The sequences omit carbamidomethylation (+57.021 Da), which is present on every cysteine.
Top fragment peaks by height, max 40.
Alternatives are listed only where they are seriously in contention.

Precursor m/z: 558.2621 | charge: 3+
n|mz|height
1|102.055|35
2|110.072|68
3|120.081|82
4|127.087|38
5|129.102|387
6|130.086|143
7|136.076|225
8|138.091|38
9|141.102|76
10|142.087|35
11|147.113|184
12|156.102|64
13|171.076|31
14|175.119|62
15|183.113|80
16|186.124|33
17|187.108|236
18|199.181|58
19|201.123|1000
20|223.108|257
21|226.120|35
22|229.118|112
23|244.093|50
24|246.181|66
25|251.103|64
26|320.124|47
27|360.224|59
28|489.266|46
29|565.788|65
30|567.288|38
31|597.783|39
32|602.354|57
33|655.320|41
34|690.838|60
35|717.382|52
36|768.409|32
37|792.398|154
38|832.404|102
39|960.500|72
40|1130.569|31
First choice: DLSYSM[Oxidation]KDDLENVK
ID confidence: near certain
Modified residues: oxidation on M6; Formula: C70H113N17O28S; Theoretical neutral mass: 1671.7662 Da; Mass error: -1.0 ppm; Backbone bonds with an ion: 10 of 13; Protein match: Integrin beta-1 (ITGB1, P05556); Observed mass: 1671.764 Da; Order not shown by the fragments: D1-L2, S3-Y4, S5-M6
Peak assignments: 102.055 [immonium E]; 129.102 [y1-18]; 130.086 [y1-17]; 136.076 [immonium Y]; 147.113 [y1]; 201.123 [a2]; 223.108 [int(SY-28)]; 229.118 [b2]; 244.093 [int(EN)]; 246.181 [y2]; 251.103 [int(SY)]; 360.224 [y3]; 489.266 [y4]; 565.788 [y10-64^2]; 597.783 [y10^2]; 602.354 [y5]; 717.382 [y6]; 832.404 [y7]; 960.500 [y8]; 1130.569 [y10-64]

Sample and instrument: The sample is from Homo sapiens. The sample: material: primary fibroblasts; treatment: interleukin 1-beta; extract: cytoplasmic fraction; method: Q Exactive, data-dependent, label-free. Fragmentation | HCD.